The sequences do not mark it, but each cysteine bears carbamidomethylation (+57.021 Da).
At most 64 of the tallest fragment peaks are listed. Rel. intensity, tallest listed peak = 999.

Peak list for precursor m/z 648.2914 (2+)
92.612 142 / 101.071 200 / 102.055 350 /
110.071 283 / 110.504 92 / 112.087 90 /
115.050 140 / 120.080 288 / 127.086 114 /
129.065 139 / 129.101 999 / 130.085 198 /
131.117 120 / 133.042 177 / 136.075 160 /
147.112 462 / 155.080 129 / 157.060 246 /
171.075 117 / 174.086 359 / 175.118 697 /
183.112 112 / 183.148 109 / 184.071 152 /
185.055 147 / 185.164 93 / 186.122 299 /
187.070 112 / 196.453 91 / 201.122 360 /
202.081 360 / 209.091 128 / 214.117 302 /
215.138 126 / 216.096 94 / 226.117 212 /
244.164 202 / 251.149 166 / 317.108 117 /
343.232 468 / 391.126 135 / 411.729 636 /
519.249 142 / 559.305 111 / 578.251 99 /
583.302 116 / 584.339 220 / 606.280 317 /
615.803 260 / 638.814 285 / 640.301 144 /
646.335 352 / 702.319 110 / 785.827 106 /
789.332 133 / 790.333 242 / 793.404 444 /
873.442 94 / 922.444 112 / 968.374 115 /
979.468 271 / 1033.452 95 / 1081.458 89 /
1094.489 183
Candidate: NSDGEFSSEPVK
Posterior probability: 99%
Modifications: none
Formula: C54H82N14O23
Cleavages seen: 8 of 11
Protein: Nucleoporin 160 (NUP160, A0A671XY80)
Protein positions: 1151-1162
Measured neutral mass: 1294.568 Da
Order not shown by the fragments: N1-S2, S8-E9, P10-V11
Fragment ions: 102.055 imm(E), 120.080 imm(F), 129.101 y1-H2O, 130.085 y1-NH3, 147.112 y1, 174.086 a2, 184.071 b2-H2O, 185.055 b2-NH3, 202.081 b2, 317.108 b3, 343.232 y3, 559.305 y5, 646.335 y6, 793.404 y7, 922.444 y8, 979.468 y9, 1094.489 y10

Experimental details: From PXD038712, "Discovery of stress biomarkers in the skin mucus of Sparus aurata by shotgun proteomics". Sample from Sparus aurata. Recorded for this sample: material: skin mucus; treatment: repeated net-handling. Peptides were generated by digestion with trypsin. The mass spectrometer was Q Exactive.